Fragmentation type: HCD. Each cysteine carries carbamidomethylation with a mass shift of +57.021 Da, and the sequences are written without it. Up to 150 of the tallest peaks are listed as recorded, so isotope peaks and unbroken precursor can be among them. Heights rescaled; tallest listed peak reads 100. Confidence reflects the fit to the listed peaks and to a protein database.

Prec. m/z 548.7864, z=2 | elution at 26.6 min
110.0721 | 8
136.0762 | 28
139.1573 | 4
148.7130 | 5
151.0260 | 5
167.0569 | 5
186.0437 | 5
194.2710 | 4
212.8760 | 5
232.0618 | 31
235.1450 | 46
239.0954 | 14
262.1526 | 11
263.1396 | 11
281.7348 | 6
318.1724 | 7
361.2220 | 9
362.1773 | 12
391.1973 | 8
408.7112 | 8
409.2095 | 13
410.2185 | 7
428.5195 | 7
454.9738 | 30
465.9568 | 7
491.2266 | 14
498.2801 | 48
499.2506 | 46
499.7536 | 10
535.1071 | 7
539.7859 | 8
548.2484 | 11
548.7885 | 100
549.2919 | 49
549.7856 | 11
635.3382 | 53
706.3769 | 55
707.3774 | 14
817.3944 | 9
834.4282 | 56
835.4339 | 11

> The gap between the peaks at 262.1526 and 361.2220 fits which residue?
Difference 99.0694, in line with valine (V) (residue mass 99.0684).

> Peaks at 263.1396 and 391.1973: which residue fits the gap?
With a residue mass of 128.0586, glutamine (Q) matches the gap of 128.0577.

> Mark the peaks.
- 110.0721: imm. H
- 136.0762: imm. Y
- 235.1450: a2+
- 262.1526: y2+
- 263.1396: b2+
- 318.1724: y5++
- 361.2220: y3+
- 391.1973: b3+
- 408.7112: y7-H2O++
- 409.2095: b7-H2O++
- 498.2801: y4+
- 499.2506: y8++
- 499.7536: y8++ isotope
- 539.7859: p-H2O++
- 548.7885: p++
- 549.2919: p++ isotope
- 635.3382: y5+
- 706.3769: y6+
- 707.3774: y6+ isotope
- 834.4282: y7+
- 835.4339: y7+ isotope

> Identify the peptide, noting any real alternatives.
VYQAHHVSR - 99%

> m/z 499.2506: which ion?
The ion y8++ accounts for m/z 499.2506: the last 8 residues (YQAHHVSR), charge 2+.

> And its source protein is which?
Bifunctional 3'-phosphoadenosine 5'-phosphosulfate synthase 2 (PAPSS2, O95340), residues 19 to 27.

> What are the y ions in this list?
y2, y3, y4, y5, y6, y7 and y8.